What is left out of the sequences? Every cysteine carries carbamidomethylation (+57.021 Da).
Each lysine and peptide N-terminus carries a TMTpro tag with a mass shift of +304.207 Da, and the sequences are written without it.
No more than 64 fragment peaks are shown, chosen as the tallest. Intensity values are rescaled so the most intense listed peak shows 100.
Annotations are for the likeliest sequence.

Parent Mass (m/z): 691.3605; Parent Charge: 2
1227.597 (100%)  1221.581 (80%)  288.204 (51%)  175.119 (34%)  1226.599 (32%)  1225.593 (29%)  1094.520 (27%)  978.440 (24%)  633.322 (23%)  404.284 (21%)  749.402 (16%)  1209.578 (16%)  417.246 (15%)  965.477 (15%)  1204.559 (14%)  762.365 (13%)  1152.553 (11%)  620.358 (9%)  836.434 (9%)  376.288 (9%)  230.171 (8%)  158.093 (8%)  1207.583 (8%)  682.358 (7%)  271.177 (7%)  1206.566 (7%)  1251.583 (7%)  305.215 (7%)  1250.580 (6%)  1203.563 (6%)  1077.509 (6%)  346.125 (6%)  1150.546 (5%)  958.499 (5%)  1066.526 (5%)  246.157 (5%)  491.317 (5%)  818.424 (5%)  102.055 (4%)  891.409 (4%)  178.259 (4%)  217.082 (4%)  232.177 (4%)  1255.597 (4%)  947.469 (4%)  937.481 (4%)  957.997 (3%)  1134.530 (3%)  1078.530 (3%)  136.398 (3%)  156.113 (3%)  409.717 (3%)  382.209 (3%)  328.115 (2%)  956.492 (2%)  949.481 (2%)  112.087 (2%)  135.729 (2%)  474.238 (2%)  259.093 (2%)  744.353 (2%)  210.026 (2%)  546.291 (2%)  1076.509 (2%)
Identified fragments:
- 102.055: E immonium
- 112.087: R-NH3 immonium
- 158.093: y1-NH3
- 175.119: y1
- 217.082: int SE
- 259.093: int EE
- 271.177: y2-NH3
- 288.204: y2
- 305.215: cleaved tag
- 328.115: int SEE-H2O
- 346.125: int SEE
- 376.288: a1
- 404.284: b1
- 417.246: y3
- 491.317: b2
- 546.291: y4
- 620.358: b3
- 633.322: y5
- 682.358: p-H2O²⁺
- 744.353: y6-H2O
- 749.402: b4
- 762.365: y6
- 818.424: b5-H2O
- 836.434: b5
- 891.409: y7
- 937.481: a6
- 947.469: b6-H2O
- 965.477: b6
- 978.440: y8
- 1066.526: a7
- 1076.509: b7-H2O
- 1094.520: b7
Suggested sequence: VSEESEELR
Probability: 99%
Alternative assignments: none in contention
Formula: C51[13C]7H97N13[15N]2O23; Bond coverage: 8 of 8; Neutral mass: 1380.706 Da; Order not fixed by the main ion series: none

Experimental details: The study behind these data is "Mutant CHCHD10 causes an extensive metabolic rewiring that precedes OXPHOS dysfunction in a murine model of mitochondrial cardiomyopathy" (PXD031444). Biological source: Mus musculus. Experimental condition: material: heart. Proteolysis was carried out with trypsin. Instrument and fragmentation method: Orbitrap Fusion Lumos, HCD.